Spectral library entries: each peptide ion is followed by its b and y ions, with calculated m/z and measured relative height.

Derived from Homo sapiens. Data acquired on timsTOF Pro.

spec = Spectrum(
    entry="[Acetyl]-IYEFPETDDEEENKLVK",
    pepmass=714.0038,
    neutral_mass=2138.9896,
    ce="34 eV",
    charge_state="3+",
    peak_list=[(246.181, 28, "y2"), (319.165, 40, "b2"), (359.265, 22, "y3"), (448.208, 58, "b3"), (487.360, 14, "y4"), (494.769, 14, "y8(2+)"), (552.283, 22, "y9(2+)"), (595.276, 22, "b4"), (601.403, 9, "y5"), (660.320, 22, "y11(2+)"), (724.841, 16, "y12(2+)"), (730.446, 16, "y6"), (773.368, 100, "y13(2+)"), (821.372, 19, "b6"), (846.902, 21, "y14(2+)"), (859.488, 17, "y7"), (911.423, 35, "y15(2+)"), (922.419, 15, "b7"), (988.531, 9, "y8"), (992.955, 32, "y16(2+)"), (997.449, 8, "b16(2+)"), (1103.558, 12, "y9"), (1218.585, 23, "y10"), (1319.633, 16, "y11"), (1448.675, 7, "y12")]
)

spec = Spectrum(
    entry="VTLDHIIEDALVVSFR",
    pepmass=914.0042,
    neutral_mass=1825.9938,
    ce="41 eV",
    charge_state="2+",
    peak_list=[(322.187, 100, "y2"), (409.219, 70, "y3"), (508.288, 66, "y4"), (566.293, 66, "b5"), (679.377, 52, "b6"), (791.477, 33, "y7"), (792.461, 13, "b7"), (906.504, 43, "y8"), (921.504, 46, "b8"), (1035.547, 13, "y9"), (1148.631, 66, "y10"), (1220.652, 15, "b11"), (1261.715, 71, "y11")]
)

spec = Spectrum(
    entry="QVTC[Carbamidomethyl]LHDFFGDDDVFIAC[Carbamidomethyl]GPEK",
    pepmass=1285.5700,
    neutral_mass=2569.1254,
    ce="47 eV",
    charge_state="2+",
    peak_list=[(373.208, 100, "y3"), (430.230, 78, "y4"), (661.297, 80, "y6"), (739.356, 39, "b6"), (1001.451, 82, "b8")]
)

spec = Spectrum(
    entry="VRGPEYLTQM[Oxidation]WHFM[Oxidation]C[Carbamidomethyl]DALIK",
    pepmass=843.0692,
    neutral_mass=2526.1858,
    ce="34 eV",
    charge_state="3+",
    peak_list=[(256.177, 100, "b2"), (313.198, 70, "b3"), (444.318, 99, "y4"), (575.773, 53, "y9(2+)"), (668.812, 14, "y10(2+)"), (702.357, 52, "b6"), (719.376, 28, "y6"), (815.441, 15, "b7"), (831.398, 84, "b13(2+)"), (866.411, 78, "y7"), (916.489, 20, "b8"), (1013.479, 60, "y8"), (1042.445, 26, "b16(2+)"), (1077.963, 73, "b17(2+)"), (1134.505, 56, "b18(2+)"), (1136.515, 15, "y18(2+)"), (1150.538, 50, "y9"), (1191.047, 51, "b19(2+)"), (1191.583, 45, "b10")]
)

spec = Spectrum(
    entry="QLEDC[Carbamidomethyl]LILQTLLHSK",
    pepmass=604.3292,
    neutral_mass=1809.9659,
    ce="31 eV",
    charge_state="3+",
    peak_list=[(371.193, 49, "b3"), (371.204, 79, "y3"), (470.285, 100, "y8(2+)"), (484.288, 50, "y4"), (486.219, 61, "b4"), (526.827, 31, "y9(2+)"), (583.369, 33, "y10(2+)"), (597.372, 36, "y5"), (646.250, 38, "b5"), (698.420, 27, "y6"), (759.334, 28, "b6"), (785.419, 54, "y13(2+)"), (826.478, 91, "y7"), (872.418, 58, "b7"), (939.562, 54, "y8"), (1052.646, 40, "y9"), (1214.609, 28, "b10"), (1325.761, 8, "y11")]
)

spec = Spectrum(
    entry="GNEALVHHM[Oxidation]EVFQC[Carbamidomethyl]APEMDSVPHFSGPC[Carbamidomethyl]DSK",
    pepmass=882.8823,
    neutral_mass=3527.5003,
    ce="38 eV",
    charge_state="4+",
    peak_list=[(234.145, 65, "y2"), (301.114, 72, "b3"), (372.151, 57, "b4"), (517.722, 65, "y9(2+)"), (566.248, 73, "y10(2+)"), (567.753, 68, "b10(2+)"), (617.288, 82, "b11(2+)"), (659.298, 86, "y12(2+)"), (663.277, 70, "y6"), (690.822, 96, "b12(2+)"), (721.363, 100, "b7"), (750.309, 11, "y7"), (754.851, 68, "b13(2+)"), (782.332, 83, "y14(2+)"), (834.867, 77, "b14(2+)"), (870.385, 60, "b15(2+)"), (895.380, 79, "y16(2+)"), (897.377, 50, "y8"), (930.898, 98, "y17(2+)"), (983.433, 73, "b17(2+)"), (1005.457, 64, "b9"), (1010.914, 73, "y18(2+)"), (1034.436, 27, "y9"), (1074.943, 75, "y19(2+)"), (1106.466, 42, "b19(2+)"), (1131.489, 43, "y10"), (1148.477, 25, "y20(2+)"), (1149.982, 59, "b20(2+)"), (1199.517, 51, "b21(2+)"), (1230.557, 37, "y11"), (1262.532, 36, "y22(2+)"), (1508.695, 12, "b13"), (1563.657, 11, "y14")]
)

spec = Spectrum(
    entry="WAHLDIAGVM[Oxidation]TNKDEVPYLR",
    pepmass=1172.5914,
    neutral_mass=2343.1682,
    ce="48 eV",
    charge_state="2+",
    peak_list=[(395.183, 66, "b3"), (548.319, 65, "y4"), (623.294, 100, "b5"), (647.388, 53, "y5"), (736.378, 39, "b6"), (776.430, 46, "y6"), (807.415, 73, "b7"), (963.505, 43, "b9"), (1133.595, 9, "y9"), (1453.726, 20, "b13"), (1537.768, 9, "y13")]
)

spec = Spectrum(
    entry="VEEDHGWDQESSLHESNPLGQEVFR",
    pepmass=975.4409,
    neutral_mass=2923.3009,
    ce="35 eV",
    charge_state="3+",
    peak_list=[(421.256, 36, "y3"), (667.268, 18, "b6"), (735.378, 19, "y6"), (825.345, 49, "b14(2+)"), (945.515, 7, "y8"), (990.404, 100, "b17(2+)"), (1123.983, 25, "b20(2+)"), (1146.590, 28, "y10")]
)